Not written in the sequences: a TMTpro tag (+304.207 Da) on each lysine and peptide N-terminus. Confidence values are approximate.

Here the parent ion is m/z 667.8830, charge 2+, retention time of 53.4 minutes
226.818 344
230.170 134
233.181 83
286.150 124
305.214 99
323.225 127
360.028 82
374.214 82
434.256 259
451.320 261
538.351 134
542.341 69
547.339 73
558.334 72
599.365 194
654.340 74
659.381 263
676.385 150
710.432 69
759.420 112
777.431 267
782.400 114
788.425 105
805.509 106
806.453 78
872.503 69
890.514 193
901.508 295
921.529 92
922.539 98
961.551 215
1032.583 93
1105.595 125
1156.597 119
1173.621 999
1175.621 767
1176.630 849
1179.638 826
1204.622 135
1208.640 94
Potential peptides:
1. EIETLAAQR	0.99
Modifications: only the fixed ones
Formula: C51[13C]7H100N14[15N]2O19
Calculated monoisotopic mass: 1333.7526 Da
Error: -0.9 ppm
Explained intensity: 29%
Backbone bonds with an ion: 7 of 8
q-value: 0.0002
Observed mass: 1333.751 Da
Stretches of unproven order: Q8-R9
What each peak is:
- y2-NH3, 286.150
- cleaved tag, 305.214
- y3, 374.214
- b1, 434.256
- b2, 547.339
- y5, 558.334
- y6, 659.381
- b3, 676.385
- b4-H2O, 759.420
- b4, 777.431
- y7, 788.425
- b5-H2O, 872.503
- b5, 890.514
- y8, 901.508
- b6, 961.551
- b7, 1032.583

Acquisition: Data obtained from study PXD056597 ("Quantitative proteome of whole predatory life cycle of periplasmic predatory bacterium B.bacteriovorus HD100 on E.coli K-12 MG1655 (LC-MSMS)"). This one is from Bdellovibrio bacteriovorus HD100. The sample: strain: HD100 and K-12 MG1655; material: cell pellet; genotype: wild type; medium: Ca/HEPES buffer. Protein cleavage by trypsin. Acquisition instrument: Orbitrap Fusion Lumos.